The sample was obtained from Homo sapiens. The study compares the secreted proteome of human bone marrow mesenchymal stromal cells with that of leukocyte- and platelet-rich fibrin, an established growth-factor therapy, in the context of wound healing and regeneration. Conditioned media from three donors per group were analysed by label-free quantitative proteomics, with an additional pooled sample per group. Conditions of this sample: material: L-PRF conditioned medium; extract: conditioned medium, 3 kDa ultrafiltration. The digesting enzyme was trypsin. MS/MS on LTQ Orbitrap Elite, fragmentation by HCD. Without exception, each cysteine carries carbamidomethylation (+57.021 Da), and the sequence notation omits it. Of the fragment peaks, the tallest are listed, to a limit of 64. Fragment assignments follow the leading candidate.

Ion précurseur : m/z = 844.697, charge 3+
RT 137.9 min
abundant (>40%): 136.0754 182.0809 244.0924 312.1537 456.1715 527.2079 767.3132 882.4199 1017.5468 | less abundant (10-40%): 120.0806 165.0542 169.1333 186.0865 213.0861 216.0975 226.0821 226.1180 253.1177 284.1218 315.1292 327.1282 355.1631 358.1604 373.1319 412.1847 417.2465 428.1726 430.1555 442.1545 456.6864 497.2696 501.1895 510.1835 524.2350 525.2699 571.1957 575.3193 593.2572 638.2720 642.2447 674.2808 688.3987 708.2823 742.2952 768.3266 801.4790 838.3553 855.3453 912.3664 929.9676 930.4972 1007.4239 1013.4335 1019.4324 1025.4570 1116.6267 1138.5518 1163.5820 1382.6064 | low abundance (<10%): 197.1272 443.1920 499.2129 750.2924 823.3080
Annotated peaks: 182.0809 y1 | 253.1177 y2 | 708.2823 y6 | 823.3080 y7 | 1019.4324 y9 | 244.0924 b2 | 373.1319 b3 | 430.1555 b4 | 501.1895 b5 | 855.3453 b8 | 912.3664 b9 | 1025.4570 b10 | 1382.6064 b13 | 226.0821 b2-H2O | 216.0975 a2 | 226.1180 internal GAP | 312.1537 internal PVD | 315.1292 internal QEG | 327.1282 internal PDN | 355.1631 internal PQE | 358.1604 internal LED | 412.1847 internal PQEG | 442.1545 internal DPDN | 443.1920 internal DMPV | 456.1715 internal PDNE | 524.2350 internal PVDPD | 527.2079 internal PDNEA | 638.2720 internal PVDPDN | 136.0754 immonium Y
Hits:
1. NEEGAPQEGILEDMPVDPDNEAY [firm, 99%]
Modified residues: none | Formula: C106H158N26O44S | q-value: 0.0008 | Neutral mass: 2531.069 Da | Stretches of unproven order: N1-E2, P6-E8, L11-D13, P15-V16, P18-E21